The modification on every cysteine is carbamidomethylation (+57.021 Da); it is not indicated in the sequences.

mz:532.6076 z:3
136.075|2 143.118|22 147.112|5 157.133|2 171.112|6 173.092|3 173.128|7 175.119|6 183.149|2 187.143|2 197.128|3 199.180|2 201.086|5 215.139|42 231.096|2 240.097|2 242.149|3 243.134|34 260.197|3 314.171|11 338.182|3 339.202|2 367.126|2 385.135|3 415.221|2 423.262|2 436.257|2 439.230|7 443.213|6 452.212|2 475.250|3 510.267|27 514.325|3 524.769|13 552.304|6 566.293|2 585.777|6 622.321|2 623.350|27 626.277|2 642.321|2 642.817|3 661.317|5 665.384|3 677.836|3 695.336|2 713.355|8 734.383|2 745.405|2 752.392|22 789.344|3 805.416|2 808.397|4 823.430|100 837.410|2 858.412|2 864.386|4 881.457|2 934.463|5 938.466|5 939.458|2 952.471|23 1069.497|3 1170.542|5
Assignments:
  147.112 y(1)
  566.293 y(4)
  695.336 y(5)
  823.430 y(6)
  1069.497 y(8)
  1170.542 y(9)
  585.777 y(9)++
  642.321 y(10)++
  677.836 y(11)++
  713.355 y(12)++
  171.112 b(2)
  242.149 b(3)
  805.416 y(6)-H2O
  143.118 a(2)
  136.075 Y immonium
  642.817 y(10)++ isotope
Best hit: GLAAITMDKEYQQK
Chance of being right: 0.99
Competing matches: n/a
Modifications: none
Elemental formula: C69H114N18O23S
Monoisotopic mass: 1594.8025 Da
Precursor error: -1.0 ppm
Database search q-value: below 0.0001
Taxon: Homo sapiens
Measured neutral mass: 1594.801 Da
Another precursor seems to contribute: LEAEIATYR, 2+, precursor 533.28. Ions: y(1) 175.119, b(2) 243.134, b(3) 314.171, y(2) 338.182, y(3) 439.230, b(4) 443.213, y(4) 510.267, y(5) 623.350, y(6) 752.392, y(8) 952.471

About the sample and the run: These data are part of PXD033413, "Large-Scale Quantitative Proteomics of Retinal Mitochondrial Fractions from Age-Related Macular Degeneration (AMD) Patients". Sample: Homo sapiens. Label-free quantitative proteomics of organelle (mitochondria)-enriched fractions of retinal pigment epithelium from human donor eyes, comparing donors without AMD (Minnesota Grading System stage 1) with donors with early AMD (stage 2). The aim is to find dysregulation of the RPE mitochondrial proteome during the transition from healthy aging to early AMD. Sample conditions: material: retinal pigment epithelium, organelle-enriched fraction; clinical group: early AMD (Minnesota Grading System stage 2). The digestion used trypsin. The instrument was Orbitrap Fusion Lumos.